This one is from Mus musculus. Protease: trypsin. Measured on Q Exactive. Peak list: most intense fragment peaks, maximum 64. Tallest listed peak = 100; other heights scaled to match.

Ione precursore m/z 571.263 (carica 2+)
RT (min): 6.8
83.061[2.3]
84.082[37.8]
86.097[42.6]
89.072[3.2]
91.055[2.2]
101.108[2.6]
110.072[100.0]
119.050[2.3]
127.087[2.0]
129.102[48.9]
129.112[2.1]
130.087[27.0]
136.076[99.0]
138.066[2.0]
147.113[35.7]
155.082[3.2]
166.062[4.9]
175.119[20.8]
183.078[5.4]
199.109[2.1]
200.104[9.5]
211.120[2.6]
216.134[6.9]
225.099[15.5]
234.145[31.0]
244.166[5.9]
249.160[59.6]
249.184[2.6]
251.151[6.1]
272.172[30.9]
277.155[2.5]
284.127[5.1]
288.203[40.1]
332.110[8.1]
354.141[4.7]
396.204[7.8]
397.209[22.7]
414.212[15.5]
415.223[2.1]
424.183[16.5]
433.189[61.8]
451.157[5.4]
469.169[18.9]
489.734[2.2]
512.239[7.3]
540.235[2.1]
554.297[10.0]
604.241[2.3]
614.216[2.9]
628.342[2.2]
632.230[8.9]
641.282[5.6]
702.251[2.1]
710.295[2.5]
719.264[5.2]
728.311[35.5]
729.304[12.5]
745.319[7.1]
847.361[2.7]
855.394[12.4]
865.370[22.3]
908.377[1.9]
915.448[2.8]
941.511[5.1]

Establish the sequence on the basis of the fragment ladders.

For precursor m/z 571.263 and charge 2+: neutral mass 1140.511 Da.

y series, read from the C-terminus, starting from water plus a proton (19.018):
y1 147.113: +128.095 = K
y2 234.145: +87.032 = S
y3 397.209: +163.064 = Y
y4 512.239: +115.030 = D
y5 641.282: +129.043 = E
y6 728.311: +87.029 = S
y7 865.370: +137.059 = H
Gap between the last y ion and the whole peptide (MH+): 276.15 = tentatively L/I + Y, order unknown

b series, read from the N-terminus, starting from a proton (1.007):
b2 277.155: +276.148 = tentatively L/I + Y, order unknown
b3 414.212: +137.057 = H
b 745.319: +331.107 = residues left unassigned
b 908.377: +163.058 = Y
Going from the last b ion to the whole peptide (MH+ minus water): 215.13 = tentatively K + S, order unknown

These singly charged ions give only part of the sequence: [gap 276.148]HSEDYSK.

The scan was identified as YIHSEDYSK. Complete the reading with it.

YI weighs 276.147, for the gap of 276.148.
Total: 1140.509 Da calculated, 1140.511 Da from the precursor.

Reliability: very strong, 99%
Peak assignments: {"84.08": "K-17 immonium", "86.10": "L/I immonium", "101.11": "K immonium", "110.07": "H immonium", "129.10": "y1-18", "130.09": "y1-17", "136.08": "Y immonium", "147.11": "y1", "216.13": "y2-18", "225.10": "int. HS", "234.15": "y2", "249.16": "a2", "251.15": "int. IH", "277.16": "b2", "332.11": "int. SED", "354.14": "int. HSE", "396.20": "b3-18", "397.21": "y3", "414.21": "b3", "424.18": "y7-18^2", "433.19": "y7^2", "469.17": "int. HSED", "489.73": "y8^2", "512.24": "y4", "641.28": "y5", "710.30": "y6-18", "728.31": "y6", "745.32": "b6", "847.36": "y7-18", "865.37": "y7", "908.38": "b7"}